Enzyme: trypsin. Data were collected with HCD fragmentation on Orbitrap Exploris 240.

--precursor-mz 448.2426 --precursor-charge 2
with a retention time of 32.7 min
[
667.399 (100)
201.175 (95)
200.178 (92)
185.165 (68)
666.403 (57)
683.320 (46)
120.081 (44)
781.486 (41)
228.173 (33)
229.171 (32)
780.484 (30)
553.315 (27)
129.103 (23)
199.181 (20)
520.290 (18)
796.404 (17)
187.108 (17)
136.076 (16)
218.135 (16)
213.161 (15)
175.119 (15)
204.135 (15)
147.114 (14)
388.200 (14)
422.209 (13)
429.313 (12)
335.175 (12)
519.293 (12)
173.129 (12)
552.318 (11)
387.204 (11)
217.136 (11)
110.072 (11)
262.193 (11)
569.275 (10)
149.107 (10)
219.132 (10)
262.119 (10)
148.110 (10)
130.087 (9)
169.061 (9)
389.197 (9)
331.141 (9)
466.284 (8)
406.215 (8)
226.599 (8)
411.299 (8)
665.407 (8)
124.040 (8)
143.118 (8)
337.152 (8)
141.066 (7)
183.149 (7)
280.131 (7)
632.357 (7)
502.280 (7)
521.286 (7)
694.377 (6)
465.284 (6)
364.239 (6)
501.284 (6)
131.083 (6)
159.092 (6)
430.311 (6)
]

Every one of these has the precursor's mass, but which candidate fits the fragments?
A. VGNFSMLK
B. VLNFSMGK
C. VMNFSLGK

Answer: B
Matching the b and y ions to the spectrum gives 2 for A, 8 for B and 3 for C.

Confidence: very strong
Fragment ions:
ion	m/z
Imm-F	120.081
y1-H2O	129.103
y1-NH3	130.087
y1	147.114
a2	185.165
y2-NH3	187.108
y2	204.135
b2	213.161
y3	335.175
y4	422.209
y5	569.275
y6	683.320
y7	796.404